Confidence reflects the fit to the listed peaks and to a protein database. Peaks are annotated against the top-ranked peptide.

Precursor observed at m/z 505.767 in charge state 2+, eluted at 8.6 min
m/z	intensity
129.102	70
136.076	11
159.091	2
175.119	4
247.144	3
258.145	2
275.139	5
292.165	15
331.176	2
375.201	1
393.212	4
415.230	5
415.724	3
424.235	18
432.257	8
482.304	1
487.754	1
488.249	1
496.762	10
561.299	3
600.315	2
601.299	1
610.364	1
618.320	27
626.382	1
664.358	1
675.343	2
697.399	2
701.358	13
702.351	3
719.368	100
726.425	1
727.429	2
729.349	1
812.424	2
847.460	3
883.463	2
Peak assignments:
- y1, 175.119
- y4, 432.257
- y5, 561.299
- y6, 618.320
- y7, 719.368
- y8, 847.460
- y8²⁺, 424.235
- b2, 292.165
- b3, 393.212
- y4-NH3, 415.230
- y6-H2O, 600.315
- y6-NH3, 601.299
- y7-H2O, 701.358
- y8-NH3²⁺, 415.724
- b2-NH3, 275.139
- b3-H2O, 375.201
- prec-H2O²⁺, 496.762
- internal GSL, 258.145
- immonium Y, 136.076
Potential peptides:
1. YKTGEGSLR (very high, 99%)
Calculated monoisotopic mass: 1009.5193 Da; Share of listed intensity explained: 70%; Taxon: Akkermansia muciniphila

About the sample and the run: In terms of species, the sample is from Akkermansia muciniphila ATCC BAA-835. Sample conditions: strain: MucT (ATCC BAA-835); material: cells; medium: basal medium; treatment: vehicle control; time: 21 h. Protease: trypsin. MS/MS on Orbitrap Exploris 480, fragmentation by HCD.